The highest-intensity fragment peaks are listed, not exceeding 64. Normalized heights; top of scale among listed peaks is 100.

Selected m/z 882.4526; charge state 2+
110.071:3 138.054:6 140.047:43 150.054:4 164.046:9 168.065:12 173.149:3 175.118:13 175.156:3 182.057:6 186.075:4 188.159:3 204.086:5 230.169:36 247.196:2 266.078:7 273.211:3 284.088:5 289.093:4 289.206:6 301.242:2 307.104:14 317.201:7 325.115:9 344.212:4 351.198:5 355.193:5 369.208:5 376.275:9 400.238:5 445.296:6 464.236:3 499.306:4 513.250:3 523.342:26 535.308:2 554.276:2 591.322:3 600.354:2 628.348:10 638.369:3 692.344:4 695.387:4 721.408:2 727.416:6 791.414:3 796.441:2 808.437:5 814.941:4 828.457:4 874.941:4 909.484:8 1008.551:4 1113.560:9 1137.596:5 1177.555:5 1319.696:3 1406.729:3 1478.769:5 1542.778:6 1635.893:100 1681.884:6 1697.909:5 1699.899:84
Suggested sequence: (+229.16)-SM(+15.99)VEVTSM(+15.99)DFK(+229.16)
Confidence: highly likely
Also possible: none
Error: +1.1 ppm
Bonds covered: 7 of 10
From protein: Nucleophosmin (NEMVEDRAFT_v1g241784, A7RZK8)
Position in protein: 56-66
Explained peaks:
230.169	tag ion
289.206	a1
317.201	b1
376.275	y1
400.238	b2-CH4SO
464.236	b2
499.306	b3-CH4SO
523.342	y2
535.308	a3
628.348	b4-CH4SO
638.369	y3
692.344	b4
721.408	y4-CH4SO
727.416	b5-CH4SO
791.414	b5
808.437	y5-CH4SO
909.484	y6-CH4SO
1008.551	y7-CH4SO
1137.596	y8-CH4SO
1177.555	b9-CH4SO

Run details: The sample is from Nematostella vectensis. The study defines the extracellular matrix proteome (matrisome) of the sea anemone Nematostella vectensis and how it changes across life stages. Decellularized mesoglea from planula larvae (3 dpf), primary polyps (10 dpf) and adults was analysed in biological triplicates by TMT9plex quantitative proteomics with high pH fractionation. Sample details: material: decellularized mesoglea (extracellular matrix). Proteolytic enzyme: trypsin. Instrument of acquisition: Q Exactive.